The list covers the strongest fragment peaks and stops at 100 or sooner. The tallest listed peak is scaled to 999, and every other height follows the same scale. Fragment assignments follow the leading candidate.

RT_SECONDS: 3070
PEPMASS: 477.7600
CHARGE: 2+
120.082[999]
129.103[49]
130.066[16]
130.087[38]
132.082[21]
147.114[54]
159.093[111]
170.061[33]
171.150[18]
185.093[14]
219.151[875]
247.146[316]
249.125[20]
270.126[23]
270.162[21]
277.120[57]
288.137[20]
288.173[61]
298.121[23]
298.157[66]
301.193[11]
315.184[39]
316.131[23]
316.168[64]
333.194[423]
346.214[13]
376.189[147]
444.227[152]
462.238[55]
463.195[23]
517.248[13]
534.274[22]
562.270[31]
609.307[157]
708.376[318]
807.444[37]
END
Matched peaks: immonium F 120.082, a2 219.151, y2 333.194, y5 708.376, b2 247.146, y4 609.307, y3-H2O 444.227, int. VFE 376.189, immonium W 159.093, y2-NH3 316.168, int. FE 277.120, y3 462.238, y1 147.114, y1-H2O 129.103, y2-H2O 315.184, y1-NH3 130.087, y6 807.444, int. VFEW 562.270, int. EW 316.131, int. EW-H2O 298.121, int. EW-CO 288.137, int. FE-CO 249.125, b3 346.214
Ranking:
1. FVVFEWK 0.99
Modified residues: none
Precursor error: +4.6 ppm
Explained intensity: 92%
Source protein: Proton-activated chloride channel (PACC1, Q9H813)
Position in protein: 282-288
Order not shown by the fragments: none

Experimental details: The sample was sourced from Homo sapiens. Fragmentation: HCD.